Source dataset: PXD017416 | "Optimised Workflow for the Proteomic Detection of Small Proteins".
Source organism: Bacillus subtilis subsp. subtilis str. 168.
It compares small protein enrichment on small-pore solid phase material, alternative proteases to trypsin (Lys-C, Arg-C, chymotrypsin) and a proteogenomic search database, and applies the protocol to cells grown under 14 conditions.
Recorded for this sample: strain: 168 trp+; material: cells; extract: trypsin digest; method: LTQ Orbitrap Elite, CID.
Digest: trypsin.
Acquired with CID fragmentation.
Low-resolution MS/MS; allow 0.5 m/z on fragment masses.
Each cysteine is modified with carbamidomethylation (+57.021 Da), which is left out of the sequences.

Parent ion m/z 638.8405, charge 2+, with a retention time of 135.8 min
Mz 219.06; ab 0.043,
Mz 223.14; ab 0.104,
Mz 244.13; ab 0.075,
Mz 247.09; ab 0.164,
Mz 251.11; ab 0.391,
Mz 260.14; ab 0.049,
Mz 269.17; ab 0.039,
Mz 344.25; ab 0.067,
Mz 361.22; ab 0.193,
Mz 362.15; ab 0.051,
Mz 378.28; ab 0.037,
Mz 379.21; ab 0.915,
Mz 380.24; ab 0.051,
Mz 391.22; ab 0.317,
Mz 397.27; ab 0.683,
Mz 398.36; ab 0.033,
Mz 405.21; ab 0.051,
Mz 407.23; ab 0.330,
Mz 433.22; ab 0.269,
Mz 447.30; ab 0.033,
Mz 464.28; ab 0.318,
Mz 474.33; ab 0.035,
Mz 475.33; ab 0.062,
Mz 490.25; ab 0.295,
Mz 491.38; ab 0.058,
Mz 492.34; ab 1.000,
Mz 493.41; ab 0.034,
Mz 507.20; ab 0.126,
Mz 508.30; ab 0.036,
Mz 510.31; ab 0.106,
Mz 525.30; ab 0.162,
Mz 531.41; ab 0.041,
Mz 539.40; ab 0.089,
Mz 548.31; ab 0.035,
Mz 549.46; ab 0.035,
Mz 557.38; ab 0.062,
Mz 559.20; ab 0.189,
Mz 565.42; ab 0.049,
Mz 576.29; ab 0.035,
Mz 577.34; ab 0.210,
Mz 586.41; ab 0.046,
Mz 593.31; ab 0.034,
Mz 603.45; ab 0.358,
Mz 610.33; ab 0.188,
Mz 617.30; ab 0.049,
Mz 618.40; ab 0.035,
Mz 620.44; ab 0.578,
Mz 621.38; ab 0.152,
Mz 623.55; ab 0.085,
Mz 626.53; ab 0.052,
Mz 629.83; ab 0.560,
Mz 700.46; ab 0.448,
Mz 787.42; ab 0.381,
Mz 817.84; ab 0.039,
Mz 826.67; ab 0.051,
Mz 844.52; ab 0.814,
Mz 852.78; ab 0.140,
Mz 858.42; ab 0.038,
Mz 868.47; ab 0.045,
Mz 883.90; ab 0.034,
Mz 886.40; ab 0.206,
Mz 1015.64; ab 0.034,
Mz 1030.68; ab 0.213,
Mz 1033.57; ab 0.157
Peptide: (+26)-YGWGSPLVFPK (prob. 0.80); other (prob. 0.20)
Neutral mass: 1275.666 Da
Interpreted peaks:
Mz 219.06; ab 0.043; assignment a_2,
Mz 223.14; ab 0.104; assignment unassigned,
Mz 244.13; ab 0.075; assignment y_2,
Mz 247.09; ab 0.164; assignment b_2,
Mz 251.11; ab 0.391; assignment unassigned,
Mz 260.14; ab 0.049; assignment unassigned,
Mz 269.17; ab 0.039; assignment unassigned,
Mz 344.25; ab 0.067; assignment unassigned,
Mz 361.22; ab 0.193; assignment unassigned,
Mz 362.15; ab 0.051; assignment unassigned,
Mz 378.28; ab 0.037; assignment unassigned,
Mz 379.21; ab 0.915; assignment unassigned,
Mz 380.24; ab 0.051; assignment unassigned,
Mz 391.22; ab 0.317; assignment y_3,
Mz 397.27; ab 0.683; assignment unassigned,
Mz 398.36; ab 0.033; assignment unassigned,
Mz 405.21; ab 0.051; assignment a_3,
Mz 407.23; ab 0.330; assignment unassigned,
Mz 433.22; ab 0.269; assignment b_3,
Mz 447.30; ab 0.033; assignment unassigned,
Mz 464.28; ab 0.318; assignment unassigned,
Mz 474.33; ab 0.035; assignment unassigned,
Mz 475.33; ab 0.062; assignment unassigned,
Mz 490.25; ab 0.295; assignment b_4 or y_4,
Mz 491.38; ab 0.058; assignment unassigned,
Mz 492.34; ab 1.000; assignment unassigned,
Mz 493.41; ab 0.034; assignment unassigned,
Mz 507.20; ab 0.126; assignment unassigned,
Mz 508.30; ab 0.036; assignment unassigned,
Mz 510.31; ab 0.106; assignment unassigned,
Mz 525.30; ab 0.162; assignment unassigned,
Mz 531.41; ab 0.041; assignment unassigned,
Mz 539.40; ab 0.089; assignment unassigned,
Mz 548.31; ab 0.035; assignment unassigned,
Mz 549.46; ab 0.035; assignment unassigned,
Mz 557.38; ab 0.062; assignment unassigned,
Mz 559.20; ab 0.189; assignment b_5-18,
Mz 565.42; ab 0.049; assignment unassigned,
Mz 576.29; ab 0.035; assignment unassigned,
Mz 577.34; ab 0.210; assignment b_5,
Mz 586.41; ab 0.046; assignment y_5-17,
Mz 593.31; ab 0.034; assignment unassigned,
Mz 603.45; ab 0.358; assignment y_5,
Mz 610.33; ab 0.188; assignment unassigned,
Mz 617.30; ab 0.049; assignment unassigned,
Mz 618.40; ab 0.035; assignment unassigned,
Mz 620.44; ab 0.578; assignment unassigned,
Mz 621.38; ab 0.152; assignment unassigned,
Mz 623.55; ab 0.085; assignment unassigned,
Mz 626.53; ab 0.052; assignment unassigned,
Mz 629.83; ab 0.560; assignment parent-18^2+,
Mz 700.46; ab 0.448; assignment y_6,
Mz 787.42; ab 0.381; assignment y_7 or b_7,
Mz 817.84; ab 0.039; assignment unassigned,
Mz 826.67; ab 0.051; assignment unassigned,
Mz 844.52; ab 0.814; assignment y_8,
Mz 852.78; ab 0.140; assignment unassigned,
Mz 858.42; ab 0.038; assignment unassigned,
Mz 868.47; ab 0.045; assignment b_8-18,
Mz 883.90; ab 0.034; assignment unassigned,
Mz 886.40; ab 0.206; assignment b_8,
Mz 1015.64; ab 0.034; assignment b_9-18,
Mz 1030.68; ab 0.213; assignment y_9,
Mz 1033.57; ab 0.157; assignment b_9